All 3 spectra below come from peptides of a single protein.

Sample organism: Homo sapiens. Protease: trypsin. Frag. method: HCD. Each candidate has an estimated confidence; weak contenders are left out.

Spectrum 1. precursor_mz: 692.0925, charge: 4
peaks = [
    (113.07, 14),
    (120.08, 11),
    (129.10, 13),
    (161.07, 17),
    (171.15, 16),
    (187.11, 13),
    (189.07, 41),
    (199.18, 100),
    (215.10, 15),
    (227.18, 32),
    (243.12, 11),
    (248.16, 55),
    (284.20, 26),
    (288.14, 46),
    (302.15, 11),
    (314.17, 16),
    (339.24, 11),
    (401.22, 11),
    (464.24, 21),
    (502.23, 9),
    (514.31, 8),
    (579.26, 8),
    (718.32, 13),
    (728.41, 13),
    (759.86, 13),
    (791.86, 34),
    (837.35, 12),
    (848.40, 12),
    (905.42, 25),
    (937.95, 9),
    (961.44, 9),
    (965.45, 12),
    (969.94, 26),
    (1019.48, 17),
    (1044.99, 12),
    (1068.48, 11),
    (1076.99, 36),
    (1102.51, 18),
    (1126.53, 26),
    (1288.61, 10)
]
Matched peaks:
199.18  a2
248.16  y2
288.14  int. GMV
189.07  int. GM
1076.99  y18^2+
791.86  y13^2+
227.18  b2
1126.53  y19^2+
284.20  b3
969.94  y16^2+
905.42  y15^2+
464.24  y4
1102.51  y9
161.07  int. GM-28
1019.48  y17^2+
314.17  int. VVD
215.10  int. VD
187.11  int. SV
718.32  y12^2+
759.86  y13-64^2+
129.10  y1-18
728.41  b7
837.35  y7
848.40  y14^2+
1044.99  y18-64^2+
965.45  y8
1068.48  y18-17^2+
120.08  F immonium
302.15  int. LGM
401.22  int. LGMV
1288.61  y11
961.44  y16-17^2+
937.95  y16-64^2+
514.31  b5
579.26  y5
Potential peptides: {"LLGMVVDVENLFM(+15.99)SVHKEEDTDTK": "almost certain, 99%"}

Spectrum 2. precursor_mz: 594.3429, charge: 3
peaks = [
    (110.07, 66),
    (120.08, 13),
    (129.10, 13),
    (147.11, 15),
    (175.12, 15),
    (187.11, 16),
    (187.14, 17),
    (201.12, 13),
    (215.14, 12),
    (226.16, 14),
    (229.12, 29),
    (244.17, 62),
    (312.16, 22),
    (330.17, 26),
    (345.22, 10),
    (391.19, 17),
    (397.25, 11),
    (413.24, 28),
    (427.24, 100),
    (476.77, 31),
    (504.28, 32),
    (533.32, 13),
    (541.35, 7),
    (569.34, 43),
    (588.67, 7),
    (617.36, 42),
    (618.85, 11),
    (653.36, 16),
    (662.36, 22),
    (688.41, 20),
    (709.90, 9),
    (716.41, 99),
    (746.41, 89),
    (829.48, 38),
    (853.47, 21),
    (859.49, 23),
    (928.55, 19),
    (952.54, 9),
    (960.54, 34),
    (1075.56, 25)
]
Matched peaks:
427.24  b7^2+
716.41  b6
110.07  H immonium
244.17  y2
569.34  b5
829.48  y8
476.77  b8^2+
413.24  int. GIIE
662.36  b12^2+
853.47  b7
688.41  a6
928.55  y9
187.14  int. LT-28
653.36  b12-18^2+
147.11  y1
226.16  y2-18
129.10  y1-18
533.32  b9^2+
201.12  int. SL
120.08  F immonium
215.14  int. LT
618.85  b11^2+
345.22  y3
709.90  b13-18^2+
952.54  b8
588.67  precursor-17^3+
Potential peptides: {"RGIIEFHVIGNSLTPK": "almost certain, 99%"}

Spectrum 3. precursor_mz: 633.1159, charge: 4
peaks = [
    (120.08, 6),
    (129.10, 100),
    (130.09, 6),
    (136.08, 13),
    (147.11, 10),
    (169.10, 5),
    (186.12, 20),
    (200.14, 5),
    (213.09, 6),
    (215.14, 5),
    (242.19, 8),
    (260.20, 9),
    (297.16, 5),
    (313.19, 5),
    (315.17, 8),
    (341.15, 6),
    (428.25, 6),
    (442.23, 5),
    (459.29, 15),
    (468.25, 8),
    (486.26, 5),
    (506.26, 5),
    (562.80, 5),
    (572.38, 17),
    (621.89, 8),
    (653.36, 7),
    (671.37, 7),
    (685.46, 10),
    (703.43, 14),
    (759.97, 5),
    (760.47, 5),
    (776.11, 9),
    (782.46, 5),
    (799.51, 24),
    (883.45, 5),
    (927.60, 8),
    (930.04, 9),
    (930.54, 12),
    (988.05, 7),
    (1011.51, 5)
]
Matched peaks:
129.10  y1-18
799.51  y7
186.12  b2
572.38  y5
459.29  y4
703.43  y12^2+
136.08  Y immonium
930.54  y16^2+ iso1
147.11  y1
685.46  y6
260.20  y2
930.04  y16^2+
927.60  y8
621.89  y11^2+
315.17  b3
242.19  y2-18
671.37  b6
653.36  b17^3+
130.09  y1-17
341.15  int. PDQ
213.09  int. DP
428.25  b4
486.26  int. ELKD
169.10  b2-17
506.26  b9^2+
313.19  int. LAQ
562.80  b10^2+
215.14  int. TL
442.23  b8^2+
297.16  b3-18
1011.51  b9
760.47  y13^2+ iso1
883.45  b8
759.97  y13^2+
Potential peptides: {"GKELKDPDQLYTTLKNLLAQIK": "almost certain, 99%"}

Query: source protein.
Histone acetyltransferase KAT2A (KAT2A, Q92830).

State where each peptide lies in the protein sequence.
LLGMVVDVENLFMSVHKEEDTDTK (172-195), RGIIEFHVIGNSLTPK (496-511), GKELKDPDQLYTTLKNLLAQIK (724-745).

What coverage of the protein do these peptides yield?
Coverage = 62/837 residues = 7%.